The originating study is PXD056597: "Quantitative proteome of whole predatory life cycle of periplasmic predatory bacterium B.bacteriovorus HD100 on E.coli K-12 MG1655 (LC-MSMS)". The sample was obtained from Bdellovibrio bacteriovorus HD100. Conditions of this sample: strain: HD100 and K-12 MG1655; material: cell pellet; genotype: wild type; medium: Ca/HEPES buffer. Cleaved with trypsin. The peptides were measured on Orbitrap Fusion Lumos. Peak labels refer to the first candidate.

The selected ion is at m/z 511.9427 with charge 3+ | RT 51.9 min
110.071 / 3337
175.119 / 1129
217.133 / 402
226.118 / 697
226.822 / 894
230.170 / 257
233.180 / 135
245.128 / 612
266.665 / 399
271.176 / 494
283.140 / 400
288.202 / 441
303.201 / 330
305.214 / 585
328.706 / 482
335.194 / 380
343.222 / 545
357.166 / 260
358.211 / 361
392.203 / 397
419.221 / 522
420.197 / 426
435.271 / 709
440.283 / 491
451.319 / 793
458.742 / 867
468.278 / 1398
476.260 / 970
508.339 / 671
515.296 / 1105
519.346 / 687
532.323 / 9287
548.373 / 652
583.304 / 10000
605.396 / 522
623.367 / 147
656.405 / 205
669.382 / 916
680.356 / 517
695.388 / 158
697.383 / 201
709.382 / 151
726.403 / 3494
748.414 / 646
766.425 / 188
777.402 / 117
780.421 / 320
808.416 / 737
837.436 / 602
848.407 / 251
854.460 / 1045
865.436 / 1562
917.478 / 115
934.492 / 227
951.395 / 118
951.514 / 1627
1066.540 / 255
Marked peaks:
110.071 Imm-H
175.119 y1
217.133 int. PF-CO
226.118 int. PQ
245.128 int. PF
266.665 y4^2
271.176 y2-NH3
283.140 int. PQG
288.202 y2
305.214 cleaved tag
335.194 y5^2
358.211 int. PFL
419.221 y7-NH3^2
420.197 int. PQGH
435.271 y3
440.283 a1
468.278 b1
476.260 y8^2
515.296 y4-NH3
532.323 y4
583.304 b2
669.382 y5
680.356 b3
709.382 y6-NH3
726.403 y6
780.421 a4
808.416 b4
837.436 y7-NH3
848.407 b5-NH3
854.460 y7
865.436 b5
934.492 y8-NH3
951.514 y8
1066.540 y9
Best match: [TMTpro]-YDPQGHPFLR
ID confidence: confident, 99%
Modified residues: a TMTpro tag on the N-terminus
Error: +0.1 ppm
Matched intensity: 83%
Backbone bonds with an ion: 9 of 9
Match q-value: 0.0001
Taxon: Bdellovibrio bacteriovorus
Neutral mass: 1532.806 Da